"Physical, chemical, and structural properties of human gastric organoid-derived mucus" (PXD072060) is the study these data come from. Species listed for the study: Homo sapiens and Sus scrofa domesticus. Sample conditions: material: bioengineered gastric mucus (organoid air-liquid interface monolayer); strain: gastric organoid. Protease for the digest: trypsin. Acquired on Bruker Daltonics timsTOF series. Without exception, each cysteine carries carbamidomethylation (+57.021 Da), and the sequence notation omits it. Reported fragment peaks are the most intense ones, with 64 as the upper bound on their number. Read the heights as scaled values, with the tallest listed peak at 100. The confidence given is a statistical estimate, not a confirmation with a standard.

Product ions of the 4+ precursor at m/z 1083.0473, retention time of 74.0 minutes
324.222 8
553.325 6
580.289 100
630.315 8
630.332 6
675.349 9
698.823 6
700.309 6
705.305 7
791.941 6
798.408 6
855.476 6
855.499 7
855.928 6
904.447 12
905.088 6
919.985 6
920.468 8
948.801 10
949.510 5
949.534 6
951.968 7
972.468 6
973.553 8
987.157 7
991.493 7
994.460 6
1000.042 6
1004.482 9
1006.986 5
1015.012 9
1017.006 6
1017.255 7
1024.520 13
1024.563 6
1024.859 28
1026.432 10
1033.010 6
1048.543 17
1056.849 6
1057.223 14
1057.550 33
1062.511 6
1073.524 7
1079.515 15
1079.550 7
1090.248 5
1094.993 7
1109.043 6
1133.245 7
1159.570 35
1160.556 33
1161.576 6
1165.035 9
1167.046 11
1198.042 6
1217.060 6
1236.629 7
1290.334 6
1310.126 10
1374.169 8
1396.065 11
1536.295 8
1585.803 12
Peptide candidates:
- ILDDLSPHDQFDLISFSSEATTWKPLLVPASTENVNEAK isolated at M+1 | 45%
- ILDDLSPHDQ[Deamidated]FDLISFSSEATTWKPLLVPASTENVNEAK | 30%
Identified fragments under the best match: 904.447 = y8, 1062.511 = y10 +AS, 1159.570 = y11 +P, 580.289 = y11^2, 855.476 = y16^2, 1236.629 = y23^2, 698.823 = b12^2, 972.468 = b17^2, 1217.060 = b22^2, 1310.126 = b23^2 +W, 1374.169 = b24^2 +K, 948.801 = b25^3 +P, 1057.223 = b28^3 +LLV, 1006.986 = b18-H2O^2, 1057.550 = b28^3 13C